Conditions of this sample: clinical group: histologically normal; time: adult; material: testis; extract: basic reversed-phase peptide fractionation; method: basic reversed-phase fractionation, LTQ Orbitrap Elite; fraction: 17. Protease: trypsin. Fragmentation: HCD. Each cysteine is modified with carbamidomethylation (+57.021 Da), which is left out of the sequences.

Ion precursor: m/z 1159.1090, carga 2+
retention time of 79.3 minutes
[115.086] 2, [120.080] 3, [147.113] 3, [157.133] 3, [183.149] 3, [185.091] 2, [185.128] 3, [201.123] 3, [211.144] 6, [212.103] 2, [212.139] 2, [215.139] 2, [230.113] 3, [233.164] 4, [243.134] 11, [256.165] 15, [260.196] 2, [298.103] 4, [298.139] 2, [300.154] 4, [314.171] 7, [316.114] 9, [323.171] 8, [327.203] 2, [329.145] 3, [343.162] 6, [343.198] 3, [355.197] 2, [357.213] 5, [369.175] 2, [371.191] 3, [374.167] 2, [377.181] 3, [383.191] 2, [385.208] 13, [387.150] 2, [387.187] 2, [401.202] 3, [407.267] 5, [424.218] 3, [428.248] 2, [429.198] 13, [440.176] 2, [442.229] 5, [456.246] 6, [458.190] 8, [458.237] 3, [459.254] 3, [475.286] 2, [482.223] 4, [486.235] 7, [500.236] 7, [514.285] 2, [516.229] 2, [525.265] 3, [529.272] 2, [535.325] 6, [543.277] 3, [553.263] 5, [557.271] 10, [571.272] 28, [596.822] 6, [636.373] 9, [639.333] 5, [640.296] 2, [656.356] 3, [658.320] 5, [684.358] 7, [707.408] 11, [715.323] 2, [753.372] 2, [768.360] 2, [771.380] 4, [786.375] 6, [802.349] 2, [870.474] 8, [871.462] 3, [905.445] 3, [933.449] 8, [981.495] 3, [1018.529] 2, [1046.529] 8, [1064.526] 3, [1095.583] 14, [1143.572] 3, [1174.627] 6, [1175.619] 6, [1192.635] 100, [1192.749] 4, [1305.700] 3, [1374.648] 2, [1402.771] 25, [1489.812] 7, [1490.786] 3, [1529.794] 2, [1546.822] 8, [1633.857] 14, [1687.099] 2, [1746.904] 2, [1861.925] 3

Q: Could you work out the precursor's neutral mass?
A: M = (m/z − 1.00728) × 2 = 2316.203 Da.

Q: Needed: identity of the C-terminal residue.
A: It is lysine (K).

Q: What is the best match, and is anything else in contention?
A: AAIEADISGSPLPPQYATQFLK (0.99)

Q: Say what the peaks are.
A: 115.086 a2 | 120.080 Imm-F | 147.113 y1 | 157.133 int AI-CO | 183.149 int PL-CO | 185.091 int SP | 185.128 int AI | 201.123 int IS | 211.144 int PL | 212.103 int TQ-H2O | 215.139 int IE-CO | 230.113 int TQ | 243.134 int IE | 256.165 b3 | 260.196 y2 | 298.103 int EAD-H2O | 300.154 int ADI | 314.171 int AIE | 316.114 int EAD | 323.171 int PPQ | 329.145 int SGSP | 355.197 int GSPL | 357.213 a4 | 377.181 int TQF | 385.208 b4 | 387.187 int ADIS | 407.267 y3 | 428.248 a5 | 429.198 int IEAD | 456.246 b5 | 486.235 int PPQY | 535.325 y4 | 543.277 a6 | 553.263 b6-H2O | 557.271 int PPQYA | 571.272 b6 | 636.373 y5 | 658.320 int PPQYAT | 684.358 b7 | 707.408 y6 | 753.372 b8-H2O | 771.380 b8 | 870.474 y7 | 981.495 y8-NH3 | 1095.583 y9 | 1174.627 y10-H2O | 1175.619 y10-NH3 | 1192.635 y10 | 1305.700 y11 | 1402.771 y12 | 1489.812 y13 | 1529.794 y14-NH3 | 1546.822 y14 | 1633.857 y15

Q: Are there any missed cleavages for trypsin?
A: Zero missed sites.

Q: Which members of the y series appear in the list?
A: y1, y2, y3, y4, y5, y6, y7, y9, y10, y11, y12, y13, y14 and y15.

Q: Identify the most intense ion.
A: mz=1192.635; ion=y10; description=the last 10 residues (PPQYATQFLK), charge 1+